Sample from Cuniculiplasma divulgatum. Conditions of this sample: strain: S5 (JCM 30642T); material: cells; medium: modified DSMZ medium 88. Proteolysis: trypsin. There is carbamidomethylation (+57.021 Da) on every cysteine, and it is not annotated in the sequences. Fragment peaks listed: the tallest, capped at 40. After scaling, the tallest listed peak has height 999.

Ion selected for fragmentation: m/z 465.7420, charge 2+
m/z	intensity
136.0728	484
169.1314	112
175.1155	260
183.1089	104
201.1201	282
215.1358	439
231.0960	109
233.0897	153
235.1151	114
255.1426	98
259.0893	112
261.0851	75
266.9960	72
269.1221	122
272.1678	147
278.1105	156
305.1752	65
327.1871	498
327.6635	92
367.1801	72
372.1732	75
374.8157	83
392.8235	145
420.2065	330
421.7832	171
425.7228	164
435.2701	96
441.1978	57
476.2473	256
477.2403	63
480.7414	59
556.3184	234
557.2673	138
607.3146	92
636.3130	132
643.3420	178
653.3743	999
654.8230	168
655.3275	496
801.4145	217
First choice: YNPGNIPR
Assignment confidence: almost certain
Mods: none; Calculated monoisotopic mass: 929.4719 Da; Error: -2.6 ppm; Explained intensity: 40%; Precursor neutral mass: 929.469 Da; Residues whose order the peaks leave open: Y1-N2, G4-I6
What each peak is: 653.3743 (y6); 327.1871 (y6^2); 136.0728 (Imm-Y); 175.1155 (y1); 556.3184 (y5); 278.1105 (b2); 272.1678 (y2); 269.1221 (internal-NPG); 255.1426 (y2-NH3); 261.0851 (b2-NH3)